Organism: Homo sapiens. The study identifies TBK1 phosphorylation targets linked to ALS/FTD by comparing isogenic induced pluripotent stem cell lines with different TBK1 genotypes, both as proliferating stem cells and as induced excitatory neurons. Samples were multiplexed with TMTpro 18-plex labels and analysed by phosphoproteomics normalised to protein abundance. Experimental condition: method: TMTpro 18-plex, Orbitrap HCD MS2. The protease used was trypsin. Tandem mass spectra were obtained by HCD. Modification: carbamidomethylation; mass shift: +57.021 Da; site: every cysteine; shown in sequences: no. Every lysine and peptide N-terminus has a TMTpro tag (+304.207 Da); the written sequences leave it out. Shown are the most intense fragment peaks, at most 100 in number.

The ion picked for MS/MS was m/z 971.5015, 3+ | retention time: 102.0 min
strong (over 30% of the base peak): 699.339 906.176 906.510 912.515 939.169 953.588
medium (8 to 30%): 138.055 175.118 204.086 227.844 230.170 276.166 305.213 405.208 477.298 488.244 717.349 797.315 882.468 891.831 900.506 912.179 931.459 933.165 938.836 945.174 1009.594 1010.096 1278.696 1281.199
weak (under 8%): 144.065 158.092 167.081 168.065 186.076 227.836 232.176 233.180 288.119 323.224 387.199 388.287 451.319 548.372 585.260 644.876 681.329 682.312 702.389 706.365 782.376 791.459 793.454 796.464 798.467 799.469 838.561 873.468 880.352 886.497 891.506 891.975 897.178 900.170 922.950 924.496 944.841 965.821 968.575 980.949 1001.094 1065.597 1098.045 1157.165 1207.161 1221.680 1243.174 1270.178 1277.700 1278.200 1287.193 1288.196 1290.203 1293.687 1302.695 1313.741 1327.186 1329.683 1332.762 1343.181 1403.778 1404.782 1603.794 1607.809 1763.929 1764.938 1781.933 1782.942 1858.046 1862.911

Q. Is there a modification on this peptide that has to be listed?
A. Yes. Modification list: phosphorylation on T10 and phosphorylation on T13.

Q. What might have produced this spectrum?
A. TKDPTHDVKT(ph)PNT(ph)ETR
ID confidence: 0.90

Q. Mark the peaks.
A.
158.092 → y1-NH3
175.118 → y1
276.166 → y2
305.213 → whole tag
387.199 → y3-H2O
405.208 → y3
477.298 → b3^2
488.244 → y4-H3PO4
644.876 → b6^2
699.339 → y6-H3PO4
702.389 → b7^2
706.365 → y9-H3PO4^2
797.315 → y6
838.561 → b2
880.352 → y7-H3PO4
931.459 → y13-H3PO4^2
938.836 → precursor-H3PO4^3
953.588 → b3
965.821 → precursor-NH3^3
1009.594 → b10-H3PO4^2
1010.096 → b10-H3PO4^2 isotope
1270.178 → b14-H3PO4^2
1403.778 → b7
1404.782 → b7 isotope

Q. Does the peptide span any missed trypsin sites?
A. Missed sites: 2, after K2 and K9.

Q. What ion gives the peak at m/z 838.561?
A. The annotation at m/z 838.561 is b2, which stands for the first 2 residues (TK), charge 1+.